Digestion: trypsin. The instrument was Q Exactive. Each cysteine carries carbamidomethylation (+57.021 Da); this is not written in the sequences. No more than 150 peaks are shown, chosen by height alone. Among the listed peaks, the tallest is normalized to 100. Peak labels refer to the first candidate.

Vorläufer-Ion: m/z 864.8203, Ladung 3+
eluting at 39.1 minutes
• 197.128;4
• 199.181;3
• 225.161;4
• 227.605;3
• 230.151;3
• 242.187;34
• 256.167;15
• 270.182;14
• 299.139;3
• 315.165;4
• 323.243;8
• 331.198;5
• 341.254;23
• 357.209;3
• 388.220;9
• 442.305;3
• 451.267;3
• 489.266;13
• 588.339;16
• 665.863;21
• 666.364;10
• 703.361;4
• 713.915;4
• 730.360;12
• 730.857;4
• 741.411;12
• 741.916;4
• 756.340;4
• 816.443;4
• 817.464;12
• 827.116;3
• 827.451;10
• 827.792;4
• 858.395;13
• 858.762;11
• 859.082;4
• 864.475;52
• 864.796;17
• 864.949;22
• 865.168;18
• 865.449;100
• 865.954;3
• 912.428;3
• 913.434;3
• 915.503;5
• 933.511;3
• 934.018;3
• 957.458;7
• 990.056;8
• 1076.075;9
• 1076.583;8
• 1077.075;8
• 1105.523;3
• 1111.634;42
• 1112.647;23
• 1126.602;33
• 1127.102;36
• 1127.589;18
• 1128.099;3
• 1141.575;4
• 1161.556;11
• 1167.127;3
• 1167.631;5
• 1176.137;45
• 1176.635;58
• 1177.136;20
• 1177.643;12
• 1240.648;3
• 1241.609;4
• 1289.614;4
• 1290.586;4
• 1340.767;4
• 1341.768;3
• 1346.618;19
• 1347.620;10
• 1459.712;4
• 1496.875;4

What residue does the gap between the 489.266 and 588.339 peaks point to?
The gap comes to 99.073. The residue that fits is valine (V), residue mass 99.068.

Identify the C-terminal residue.
Lysine, i.e. K.

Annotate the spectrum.
331.198: y3 +PSK
388.220: y4 +G
489.266: y5 +T
588.339: y6 +V
703.361: y7 +D
816.443: y8 +L
1111.634: y11 +PVV
1340.767: y13 +TK
1496.875: y15 +GV
817.464: y16^2 +H
933.511: y18^2 +TM
990.056: y19^2 +L
1076.075: y21^2 +GD
1126.602: y22^2 +T
1176.137: y23^2 +V
242.187: b2 +LK
341.254: b3 +V
442.305: b4 +T
741.411: b14^2
1167.127: y23-18^2
225.161: b2-17
323.243: b3-18
197.128: int PV
230.151: int TK
741.916: b14^2+i
934.018: y18^2+i
1076.583: y21^2+i
1077.075: y21^2+2i
1112.647: y11+i
1127.102: y22^2+i
1167.631: y23-18^2+i
1176.635: y23^2+i
1177.136: y23^2+2i
1177.643: y23^2+3i
1341.768: y13+i

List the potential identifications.
LKVTGDLTMHGVTKPVVLDVTGPSK
Estimated probability: 99%
Close rivals: none found

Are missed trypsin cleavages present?
Number missed: 1, directly after K2.